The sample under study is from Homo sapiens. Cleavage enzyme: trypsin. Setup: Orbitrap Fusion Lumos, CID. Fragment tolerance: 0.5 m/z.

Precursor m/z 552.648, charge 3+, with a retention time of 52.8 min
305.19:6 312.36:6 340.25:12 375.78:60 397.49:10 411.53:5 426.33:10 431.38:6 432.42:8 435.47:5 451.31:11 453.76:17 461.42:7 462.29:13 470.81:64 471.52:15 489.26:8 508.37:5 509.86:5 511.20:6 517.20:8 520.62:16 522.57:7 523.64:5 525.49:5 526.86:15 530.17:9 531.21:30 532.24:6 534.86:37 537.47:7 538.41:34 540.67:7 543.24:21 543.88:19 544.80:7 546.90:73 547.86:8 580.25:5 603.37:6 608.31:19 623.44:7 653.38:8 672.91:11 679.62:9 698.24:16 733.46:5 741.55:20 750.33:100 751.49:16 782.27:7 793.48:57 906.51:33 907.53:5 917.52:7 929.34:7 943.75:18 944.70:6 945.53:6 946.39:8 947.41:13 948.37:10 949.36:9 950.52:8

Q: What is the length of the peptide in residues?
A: Number of residues: 12.

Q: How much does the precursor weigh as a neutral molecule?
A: 1654.922 Da. Working: subtract the proton mass 1.00728 from the m/z, then multiply by 3.

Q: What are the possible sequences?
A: (tmtpro)-VGFANLPNQVHR, 99%

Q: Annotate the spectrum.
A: y(5) (653.38); y(6) (750.33); y(6)^2 (375.78); y(7)^2 (432.42); y(8)^2 (489.26); b(2) (461.42); b(3) (608.31); b(5) (793.48); b(6) (906.51); b(6)^2 (453.76); b(9)^2 (623.44); b(10)^2 (672.91); b(11)^2 (741.55); a(3) (580.25); p-H2O^3 (546.90); y(6)+i (751.49); b(6)+i (907.53)

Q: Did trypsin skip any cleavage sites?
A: No, none.

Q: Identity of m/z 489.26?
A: m/z 489.26 corresponds to y(8)^2, i.e. the last 8 residues (NLPNQVHR), charge 2+.